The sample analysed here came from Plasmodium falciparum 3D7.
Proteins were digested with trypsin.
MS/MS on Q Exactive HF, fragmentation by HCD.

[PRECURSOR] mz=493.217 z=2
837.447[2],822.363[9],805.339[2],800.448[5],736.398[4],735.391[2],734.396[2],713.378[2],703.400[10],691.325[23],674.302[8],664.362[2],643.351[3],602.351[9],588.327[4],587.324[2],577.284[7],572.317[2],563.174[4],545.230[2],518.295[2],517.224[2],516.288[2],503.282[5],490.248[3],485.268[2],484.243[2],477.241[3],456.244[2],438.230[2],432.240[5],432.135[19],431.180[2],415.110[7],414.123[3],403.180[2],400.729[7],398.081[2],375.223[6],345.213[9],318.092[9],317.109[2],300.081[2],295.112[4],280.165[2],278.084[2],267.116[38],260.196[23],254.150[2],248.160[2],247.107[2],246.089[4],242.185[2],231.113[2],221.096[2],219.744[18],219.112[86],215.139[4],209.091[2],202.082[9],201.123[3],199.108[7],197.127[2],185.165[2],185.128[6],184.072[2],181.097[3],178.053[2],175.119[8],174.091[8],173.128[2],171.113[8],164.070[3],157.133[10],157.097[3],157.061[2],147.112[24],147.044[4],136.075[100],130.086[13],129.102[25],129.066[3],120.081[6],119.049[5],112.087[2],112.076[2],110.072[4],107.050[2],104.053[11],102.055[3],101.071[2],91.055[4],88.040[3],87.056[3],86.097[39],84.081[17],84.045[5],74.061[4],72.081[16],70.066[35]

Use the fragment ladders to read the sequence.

The 2+ precursor at m/z 493.217 corresponds to a neutral mass of 984.419 Da.

Here is the y series, read from the C-terminus and starting from water plus a proton (19.018):
y1 147.112: +128.094 = K
y2 260.196: +113.084 = L/I
y3 375.223: +115.027 = D
y4 490.248: +115.025 = D
y5 577.284: +87.036 = S
y6 691.325: +114.041 = N
y7 822.363: +131.038 = M
Remaining mass between the last y ion and MH+: 163.06 = Y

The matched peptide reads YMNSDDIK and has a calculated mass of 984.422 Da. These steps cannot tell L from I.

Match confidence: near certain
Peaks accounted for: 147.112 (y1), 260.196 (y2), 375.223 (y3), 490.248 (y4), 577.284 (y5), 691.325 (y6), 822.363 (y7), 295.112 (b2), 129.102 (y1-H2O), 130.086 (y1-NH3), 242.185 (y2-H2O), 674.302 (y6-NH3), 805.339 (y7-NH3), 267.116 (a2), 300.081 (SDD-H2O internal), 317.109 (NSD internal), 318.092 (SDD internal), 432.135 (NSDD internal), 84.081 (immonium K-NH3), 86.097 (immonium L/I), 87.056 (immonium N), 88.040 (immonium D), 104.053 (immonium M), 136.075 (immonium Y)